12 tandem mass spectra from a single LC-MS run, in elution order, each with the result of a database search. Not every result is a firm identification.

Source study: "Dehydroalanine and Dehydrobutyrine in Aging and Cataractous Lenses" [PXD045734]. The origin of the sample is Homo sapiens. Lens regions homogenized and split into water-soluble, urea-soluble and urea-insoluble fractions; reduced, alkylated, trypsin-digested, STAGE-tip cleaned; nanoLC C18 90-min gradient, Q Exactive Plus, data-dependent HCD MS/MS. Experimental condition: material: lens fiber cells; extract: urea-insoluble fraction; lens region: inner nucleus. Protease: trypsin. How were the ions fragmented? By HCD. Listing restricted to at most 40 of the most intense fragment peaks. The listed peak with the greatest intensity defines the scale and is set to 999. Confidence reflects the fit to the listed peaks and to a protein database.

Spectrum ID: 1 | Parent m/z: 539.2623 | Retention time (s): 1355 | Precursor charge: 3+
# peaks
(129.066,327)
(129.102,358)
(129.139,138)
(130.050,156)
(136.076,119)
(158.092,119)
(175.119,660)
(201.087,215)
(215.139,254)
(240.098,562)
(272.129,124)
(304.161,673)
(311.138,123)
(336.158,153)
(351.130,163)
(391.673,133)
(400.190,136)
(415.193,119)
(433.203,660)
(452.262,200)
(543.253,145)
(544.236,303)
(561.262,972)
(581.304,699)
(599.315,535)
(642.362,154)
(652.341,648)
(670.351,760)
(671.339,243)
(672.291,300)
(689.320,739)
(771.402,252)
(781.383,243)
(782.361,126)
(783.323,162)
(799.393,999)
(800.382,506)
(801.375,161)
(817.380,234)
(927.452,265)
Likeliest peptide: EIRAEAEQQQQ(deam)ER [98%]
Formula: C64H106N22O27
Precursor error: +3.3 ppm
Interpreted peaks: 175.119 y(1), 304.161 y(2), 433.203 y(3), 561.262 y(4), 689.320 y(5), 817.380 y(6), 599.315 b(5), 670.351 b(6), 799.393 b(7), 927.452 b(8), 158.092 y(1)-NH3, 415.193 y(3)-H2O, 543.253 y(4)-H2O, 544.236 y(4)-NH3, 272.129 y(4)-H2O++, 672.291 y(5)-NH3, 336.158 y(5)-H2O++, 400.190 y(6)-H2O++, 452.262 b(4)-H2O, 581.304 b(5)-H2O, 652.341 b(6)-H2O, 781.383 b(7)-H2O, 782.361 b(7)-NH3, 215.139 a(2), 771.402 a(7), 201.087 int AE

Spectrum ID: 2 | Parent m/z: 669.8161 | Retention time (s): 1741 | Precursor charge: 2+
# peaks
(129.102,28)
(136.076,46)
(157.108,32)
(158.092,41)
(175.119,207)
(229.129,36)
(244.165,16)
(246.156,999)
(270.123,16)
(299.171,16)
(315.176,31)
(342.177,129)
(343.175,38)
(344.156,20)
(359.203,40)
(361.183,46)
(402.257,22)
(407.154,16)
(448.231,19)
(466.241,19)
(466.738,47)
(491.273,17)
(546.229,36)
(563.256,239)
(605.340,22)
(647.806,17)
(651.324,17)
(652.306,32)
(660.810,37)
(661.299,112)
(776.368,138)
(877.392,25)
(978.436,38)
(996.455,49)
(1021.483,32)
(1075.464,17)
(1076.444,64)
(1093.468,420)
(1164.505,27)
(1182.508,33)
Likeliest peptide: RYQDWGATN(deam)AR [99%]
Formula: C57H83N19O19
Precursor error: +4.8 ppm
Interpreted peaks: 175.119 y(1), 246.156 y(2), 361.183 y(3), 776.368 y(7), 1182.508 y(10), 448.231 b(3), 563.256 b(4), 877.392 b(7), 978.436 b(8), 1093.468 b(9), 1164.505 b(10), 157.108 y(1)-H2O, 158.092 y(1)-NH3, 229.129 y(2)-NH3, 343.175 y(3)-H2O, 344.156 y(3)-NH3, 546.229 b(4)-NH3, 1075.464 b(9)-H2O, 1076.444 b(9)-NH3, 660.810 p-H2O++, 661.299 p-NH3++, 407.154 int YQD, 136.076 immonium Y

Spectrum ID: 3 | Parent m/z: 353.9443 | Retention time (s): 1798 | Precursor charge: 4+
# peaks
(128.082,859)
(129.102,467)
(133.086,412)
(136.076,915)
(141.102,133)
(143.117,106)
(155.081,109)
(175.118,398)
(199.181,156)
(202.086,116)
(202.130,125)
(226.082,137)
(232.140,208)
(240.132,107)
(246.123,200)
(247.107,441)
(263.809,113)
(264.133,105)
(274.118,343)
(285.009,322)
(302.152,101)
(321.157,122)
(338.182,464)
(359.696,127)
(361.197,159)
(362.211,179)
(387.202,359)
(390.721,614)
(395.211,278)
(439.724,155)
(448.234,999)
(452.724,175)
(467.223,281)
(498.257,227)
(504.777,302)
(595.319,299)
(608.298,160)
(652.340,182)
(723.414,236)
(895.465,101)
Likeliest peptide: QYLLD(cam)KKEYR [45%]; QYLLDK(cam)KEYR [15%]; QYLLDKK(cam)EYR [15%]
Too few site-determining ions to place the modification firmly.
Interpreted peaks (first sequence): 175.118 y(1), 338.182 y(2), 467.223 y(3), 595.319 y(4), 723.414 y(5), 362.211 y(5)++, 895.465 y(6), 448.234 y(6)++, 504.777 y(7)++, 321.157 y(2)-NH3, 439.724 y(6)-NH3++, 274.118 b(2)-H2O, 387.202 b(3)-H2O, 264.133 a(2), 136.076 immonium Y

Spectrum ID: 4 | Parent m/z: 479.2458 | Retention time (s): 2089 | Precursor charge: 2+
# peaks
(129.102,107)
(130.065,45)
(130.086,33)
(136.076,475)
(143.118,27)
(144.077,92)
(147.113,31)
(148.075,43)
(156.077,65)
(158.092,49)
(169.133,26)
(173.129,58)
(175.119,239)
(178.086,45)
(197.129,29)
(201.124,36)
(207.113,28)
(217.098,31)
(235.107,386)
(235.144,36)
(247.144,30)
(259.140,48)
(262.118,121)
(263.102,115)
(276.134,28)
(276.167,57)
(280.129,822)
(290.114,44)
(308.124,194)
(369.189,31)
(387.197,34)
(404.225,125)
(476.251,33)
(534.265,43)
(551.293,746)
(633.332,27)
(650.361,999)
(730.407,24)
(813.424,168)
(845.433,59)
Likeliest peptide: (cam)-SYVFQTR [85%]
Formula: C43H64N12O13
Precursor error: +5.7 ppm
Interpreted peaks: 175.119 y(1), 276.167 y(2), 404.225 y(3), 551.293 y(4), 650.361 y(5), 813.424 y(6), 308.124 b(2), 158.092 y(1)-NH3, 259.140 y(2)-NH3, 387.197 y(3)-NH3, 534.265 y(4)-NH3, 633.332 y(5)-NH3, 290.114 b(2)-H2O, 280.129 a(2), 247.144 int VF, 276.134 int FQ, 476.251 int VFQT, 136.076 immonium Y

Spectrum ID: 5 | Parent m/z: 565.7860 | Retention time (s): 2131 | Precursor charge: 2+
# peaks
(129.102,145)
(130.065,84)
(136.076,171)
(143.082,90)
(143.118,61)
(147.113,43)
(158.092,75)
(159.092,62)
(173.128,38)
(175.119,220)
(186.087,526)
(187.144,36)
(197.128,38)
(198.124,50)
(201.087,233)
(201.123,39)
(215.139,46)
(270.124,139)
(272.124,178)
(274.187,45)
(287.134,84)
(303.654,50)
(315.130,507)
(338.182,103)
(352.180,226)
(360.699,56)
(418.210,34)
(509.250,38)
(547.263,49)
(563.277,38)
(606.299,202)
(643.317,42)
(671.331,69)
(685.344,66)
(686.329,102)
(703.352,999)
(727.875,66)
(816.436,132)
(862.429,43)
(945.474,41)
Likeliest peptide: (carb)-AAELPPGNYR [85%]
Formula: C49H75N15O16
Precursor error: +5.1 ppm
Interpreted peaks: 175.119 y(1), 338.182 y(2), 509.250 y(4), 606.299 y(5), 303.654 y(5)++, 703.352 y(6), 352.180 y(6)++, 816.436 y(7), 945.474 y(8), 186.087 b(2), 315.130 b(3), 686.329 y(6)-NH3, 158.092 a(2), 287.134 a(3), 201.087 int AE, 136.076 immonium Y

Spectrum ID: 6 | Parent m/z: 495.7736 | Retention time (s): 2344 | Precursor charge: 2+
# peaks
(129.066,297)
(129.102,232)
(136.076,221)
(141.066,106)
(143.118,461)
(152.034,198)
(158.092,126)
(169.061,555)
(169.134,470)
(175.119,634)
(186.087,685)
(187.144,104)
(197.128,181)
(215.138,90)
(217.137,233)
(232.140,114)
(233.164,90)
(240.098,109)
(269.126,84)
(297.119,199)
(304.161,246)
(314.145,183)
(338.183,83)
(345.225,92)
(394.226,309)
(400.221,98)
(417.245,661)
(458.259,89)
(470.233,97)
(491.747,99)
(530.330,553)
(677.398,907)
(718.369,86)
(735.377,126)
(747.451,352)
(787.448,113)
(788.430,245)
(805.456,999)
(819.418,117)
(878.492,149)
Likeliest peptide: GQQFILER [99%]
Formula: C44H71N13O13
Precursor error: +3.2 ppm
Termini: one end was not made by the enzyme
Interpreted peaks: 175.119 y(1), 304.161 y(2), 417.245 y(3), 530.330 y(4), 677.398 y(5), 805.456 y(6), 186.087 b(2), 314.145 b(3), 400.221 y(3)-NH3, 787.448 y(6)-H2O, 788.430 y(6)-NH3, 394.226 y(6)-H2O++, 458.259 y(7)-H2O++, 169.061 b(2)-NH3, 297.119 b(3)-NH3, 158.092 a(2)

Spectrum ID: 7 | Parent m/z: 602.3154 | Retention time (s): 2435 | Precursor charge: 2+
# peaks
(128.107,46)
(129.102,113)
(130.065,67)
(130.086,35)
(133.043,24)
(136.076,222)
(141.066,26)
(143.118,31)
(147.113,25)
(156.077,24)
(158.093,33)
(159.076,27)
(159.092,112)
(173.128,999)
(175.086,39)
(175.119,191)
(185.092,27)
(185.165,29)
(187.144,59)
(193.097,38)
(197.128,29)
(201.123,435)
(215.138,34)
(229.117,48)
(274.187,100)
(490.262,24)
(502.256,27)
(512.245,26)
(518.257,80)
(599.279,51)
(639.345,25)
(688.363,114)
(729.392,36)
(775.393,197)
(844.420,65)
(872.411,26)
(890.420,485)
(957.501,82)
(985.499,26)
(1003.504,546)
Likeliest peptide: TVLDSGIS(fo)EVR [85%]
Formula: C50H86N14O20
Precursor error: +1.6 ppm
Interpreted peaks: 175.119 y(1), 274.187 y(2), 518.257 y(4), 688.363 y(6), 775.393 y(7), 890.420 y(8), 1003.504 y(9), 502.256 y(9)++, 201.123 b(2), 158.093 y(1)-NH3, 872.411 y(8)-H2O, 985.499 y(9)-H2O, 173.128 a(2), 229.117 int LD

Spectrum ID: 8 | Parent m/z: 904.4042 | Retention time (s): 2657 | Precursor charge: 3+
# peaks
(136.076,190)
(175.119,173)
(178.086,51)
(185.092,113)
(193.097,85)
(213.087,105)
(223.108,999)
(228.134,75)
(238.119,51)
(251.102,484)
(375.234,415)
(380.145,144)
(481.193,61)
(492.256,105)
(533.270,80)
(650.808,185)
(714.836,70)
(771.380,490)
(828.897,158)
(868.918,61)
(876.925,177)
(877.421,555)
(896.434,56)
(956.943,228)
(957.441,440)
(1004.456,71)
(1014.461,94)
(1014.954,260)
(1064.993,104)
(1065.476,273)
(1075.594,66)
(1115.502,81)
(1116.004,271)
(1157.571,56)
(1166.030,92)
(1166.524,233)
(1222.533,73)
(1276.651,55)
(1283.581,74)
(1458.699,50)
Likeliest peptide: SYETTTDC(cam)PN(deam)LQPYFSRC(cam)N(deam)SIR [98%]
Formula: C114H171N31O42S2
Precursor error: +9.9 ppm
Interpreted peaks: 175.119 y(1), 375.234 y(3), 650.808 y(10)++, 714.836 y(11)++, 771.380 y(12)++, 828.897 y(13)++, 877.421 y(14)++, 957.441 y(15)++, 1014.954 y(16)++, 1065.476 y(17)++, 1116.004 y(18)++, 1166.524 y(19)++, 251.102 b(2), 380.145 b(3), 481.193 b(4), 1283.581 y(10)-NH3, 868.918 y(14)-NH3++, 1222.533 y(20)-NH3++, 223.108 a(2), 185.092 int PN(deam)-CO, 213.087 int PN(deam), 136.076 immonium Y

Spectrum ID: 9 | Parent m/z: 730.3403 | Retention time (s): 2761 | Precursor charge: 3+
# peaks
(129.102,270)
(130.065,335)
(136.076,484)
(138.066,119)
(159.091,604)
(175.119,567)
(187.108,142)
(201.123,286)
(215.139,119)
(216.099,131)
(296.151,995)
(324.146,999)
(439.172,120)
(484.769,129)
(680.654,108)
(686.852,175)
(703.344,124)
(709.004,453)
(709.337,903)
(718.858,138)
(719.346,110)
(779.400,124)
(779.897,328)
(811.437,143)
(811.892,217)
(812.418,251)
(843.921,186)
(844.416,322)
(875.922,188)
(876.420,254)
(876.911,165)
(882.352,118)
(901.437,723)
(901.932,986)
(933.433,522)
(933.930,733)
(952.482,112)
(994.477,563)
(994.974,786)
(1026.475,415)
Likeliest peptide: HWN(deam)EWGAFQPQ(deam)M(ox)QSLRR [25%]; HWN(deam)EWGAFQPQM(ox)Q(deam)SLRR [20%]; HWNEWGAFQPQ(deam)M(ox)Q(deam)SLRR [15%]; HWN(deam)EWGAFQ(deam)PQM(ox)QSLRR [5%]
Too few site-determining ions to place the modification firmly.
Interpreted peaks (first sequence): 175.119 y(1), 875.922 y(14)++, 933.433 y(15)++, 1026.475 y(16)++, 324.146 b(2), 439.172 b(3), 882.352 b(7), 843.921 y(14)-CH4SO++, 901.437 y(15)-CH4SO++, 994.477 y(16)-CH4SO++, 296.151 a(2), 709.004 p-CH4SO+++, 159.091 immonium W, 709.337 p-CH4SO+++ isotope, 844.416 y(14)-CH4SO++ isotope, 876.420 y(14)++ isotope, 901.932 y(15)-CH4SO++ isotope, 933.930 y(15)++ isotope, 994.974 y(16)-CH4SO++ isotope

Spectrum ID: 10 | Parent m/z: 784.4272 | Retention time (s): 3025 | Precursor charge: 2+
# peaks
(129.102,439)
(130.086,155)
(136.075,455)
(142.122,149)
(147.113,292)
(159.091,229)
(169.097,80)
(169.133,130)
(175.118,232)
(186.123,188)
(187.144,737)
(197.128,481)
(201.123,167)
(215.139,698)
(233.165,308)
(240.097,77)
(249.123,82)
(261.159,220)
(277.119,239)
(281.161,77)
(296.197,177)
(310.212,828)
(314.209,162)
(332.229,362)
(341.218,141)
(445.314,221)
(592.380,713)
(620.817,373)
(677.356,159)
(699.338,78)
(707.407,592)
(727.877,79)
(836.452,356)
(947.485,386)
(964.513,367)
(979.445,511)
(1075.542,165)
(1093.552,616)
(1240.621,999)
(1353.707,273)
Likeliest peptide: LTIFEQEN(deam)FLGKK [99%]
Formula: C73H114N16O22
Precursor error: +6.7 ppm
Interpreted peaks: 147.113 y(1), 332.229 y(3), 445.314 y(4), 592.380 y(5), 707.407 y(6), 836.452 y(7), 964.513 y(8), 1093.552 y(9), 1240.621 y(10), 620.817 y(10)++, 1353.707 y(11), 677.356 y(11)++, 727.877 y(12)++, 215.139 b(2), 129.102 y(1)-H2O, 130.086 y(1)-NH3, 947.485 y(8)-NH3, 1075.542 y(9)-H2O, 197.128 b(2)-H2O, 310.212 b(3)-H2O, 187.144 a(2), 186.123 int GK, 233.165 int IF-CO, 249.123 int FE-CO, 261.159 int IF, 277.119 int FE

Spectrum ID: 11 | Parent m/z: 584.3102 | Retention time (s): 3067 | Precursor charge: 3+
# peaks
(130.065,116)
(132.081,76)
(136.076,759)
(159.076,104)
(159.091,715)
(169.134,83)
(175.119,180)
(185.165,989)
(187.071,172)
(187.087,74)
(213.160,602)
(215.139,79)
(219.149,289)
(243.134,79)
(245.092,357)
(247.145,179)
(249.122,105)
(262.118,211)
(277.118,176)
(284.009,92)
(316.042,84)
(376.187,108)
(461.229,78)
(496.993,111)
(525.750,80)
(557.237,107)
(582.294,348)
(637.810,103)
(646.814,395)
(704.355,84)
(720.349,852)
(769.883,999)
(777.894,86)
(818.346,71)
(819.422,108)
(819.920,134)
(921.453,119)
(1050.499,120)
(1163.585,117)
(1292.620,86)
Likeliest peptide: unidentified

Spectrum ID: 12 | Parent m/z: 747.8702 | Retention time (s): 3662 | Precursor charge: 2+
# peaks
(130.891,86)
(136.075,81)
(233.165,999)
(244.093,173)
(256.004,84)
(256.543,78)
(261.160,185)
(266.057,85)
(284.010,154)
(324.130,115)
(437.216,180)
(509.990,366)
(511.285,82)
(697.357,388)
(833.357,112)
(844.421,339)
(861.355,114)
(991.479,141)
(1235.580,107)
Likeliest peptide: LFDQFFGEHLLE [90%]
Formula: C72H99N15O20
Precursor error: +4.5 ppm
Termini: one end was not made by the enzyme
Interpreted peaks: 511.285 y(4), 697.357 y(6), 844.421 y(7), 991.479 y(8), 261.160 b(2), 233.165 a(2), 244.093 int DQ, 324.130 int GEH, 437.216 int GEHL